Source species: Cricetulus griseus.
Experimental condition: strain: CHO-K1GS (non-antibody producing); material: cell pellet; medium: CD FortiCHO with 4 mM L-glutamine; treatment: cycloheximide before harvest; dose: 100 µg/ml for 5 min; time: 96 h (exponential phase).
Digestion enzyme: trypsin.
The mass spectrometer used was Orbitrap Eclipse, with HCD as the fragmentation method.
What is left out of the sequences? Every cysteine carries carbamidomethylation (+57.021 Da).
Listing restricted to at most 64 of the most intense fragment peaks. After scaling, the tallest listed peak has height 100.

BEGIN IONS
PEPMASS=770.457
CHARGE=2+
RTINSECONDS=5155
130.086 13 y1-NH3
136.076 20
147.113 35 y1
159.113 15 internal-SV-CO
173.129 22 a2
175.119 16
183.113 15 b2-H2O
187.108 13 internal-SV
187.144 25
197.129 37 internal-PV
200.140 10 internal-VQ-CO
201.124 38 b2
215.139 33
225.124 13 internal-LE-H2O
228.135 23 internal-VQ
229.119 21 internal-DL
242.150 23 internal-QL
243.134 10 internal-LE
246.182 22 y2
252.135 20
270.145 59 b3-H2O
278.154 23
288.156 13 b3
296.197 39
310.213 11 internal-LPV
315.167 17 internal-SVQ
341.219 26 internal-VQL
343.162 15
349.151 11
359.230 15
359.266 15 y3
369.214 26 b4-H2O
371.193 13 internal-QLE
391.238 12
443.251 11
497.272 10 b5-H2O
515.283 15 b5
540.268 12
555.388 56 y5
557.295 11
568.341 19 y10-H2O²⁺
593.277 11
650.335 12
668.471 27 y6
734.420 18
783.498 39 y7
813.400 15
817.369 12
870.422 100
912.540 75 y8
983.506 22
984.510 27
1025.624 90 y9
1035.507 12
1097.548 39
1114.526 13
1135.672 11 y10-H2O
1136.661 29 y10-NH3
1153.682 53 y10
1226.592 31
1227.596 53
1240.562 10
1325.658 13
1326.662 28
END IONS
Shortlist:
* LSSVQLEDLPVIVK: very strong, 99%
Molecular formula: C70H122N16O22
Theoretical neutral mass: 1538.8920 Da
Explained intensity: 58%
Cleavages seen: 11 of 13
From protein: Fanconi anemia group D2 protein isoform X1 (Fancd2, A0A9J7GFM5)
Taxon: Cricetulus griseus
Likely co-fragmented peptide: LTVENIGYQMLMK/2 at m/z 770.40, with b2 215.139, y2 278.154, y3 391.238, b4 443.251, b5 557.295, y5 650.335, y6 813.400, y7 870.422, y8 983.506, y9 1097.548, y10 1226.592, y11 1325.658